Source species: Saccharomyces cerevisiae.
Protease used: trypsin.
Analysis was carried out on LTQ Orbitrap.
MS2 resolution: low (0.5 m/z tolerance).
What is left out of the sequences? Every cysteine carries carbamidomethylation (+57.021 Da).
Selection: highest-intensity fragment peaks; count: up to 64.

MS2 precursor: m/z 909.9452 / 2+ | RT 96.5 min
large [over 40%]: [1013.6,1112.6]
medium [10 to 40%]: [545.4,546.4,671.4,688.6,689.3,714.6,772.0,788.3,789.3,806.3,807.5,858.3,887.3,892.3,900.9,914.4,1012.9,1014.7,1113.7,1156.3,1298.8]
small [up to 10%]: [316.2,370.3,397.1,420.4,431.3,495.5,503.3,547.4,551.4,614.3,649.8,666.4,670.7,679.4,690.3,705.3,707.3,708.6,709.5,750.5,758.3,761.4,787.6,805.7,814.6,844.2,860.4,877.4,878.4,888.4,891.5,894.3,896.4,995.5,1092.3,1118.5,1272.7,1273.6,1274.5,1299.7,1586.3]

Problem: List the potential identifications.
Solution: {"EFDEWVVPEHMLGPK(+6)": "firm"}

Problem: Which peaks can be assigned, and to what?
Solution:
| m/z | ion |
|---|---|
| 1013.6 | y9 |
| 1112.6 | y10 |
| 788.3 | b6-H2O |
| 900.9 | prec-H2O++ |
| 1014.7 | y9 13C |
| 887.3 | b7-H2O |
| 806.3 | b6 |
| 689.3 | b5-H2O |
| 1113.7 | y10 13C |
| 714.6 | y12++ |
| 671.4 | y6-NH3 |
| 1298.8 | y11 |
| 914.4 | y8 |
| 789.3 | b6-H2O 13C |
| 807.5 | b6 13C |
| 772.0 | y13++ |
| 707.3 | b5 |
| 888.4 | b7-H2O 13C |
| 420.4 | y4 |
| 649.8 | y11++ |
| 690.3 | b5-H2O 13C |
| 877.4 | a7 |
| 551.4 | y5 |
| 995.5 | y9-H2O |
| 503.3 | b4-H2O |
| 1299.7 | y11 13C |
| 679.4 | a5 |

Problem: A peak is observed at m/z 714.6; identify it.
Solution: m/z 714.6, ion y12++, the last 12 residues (EWVVPEHMLGPK), charge 2+.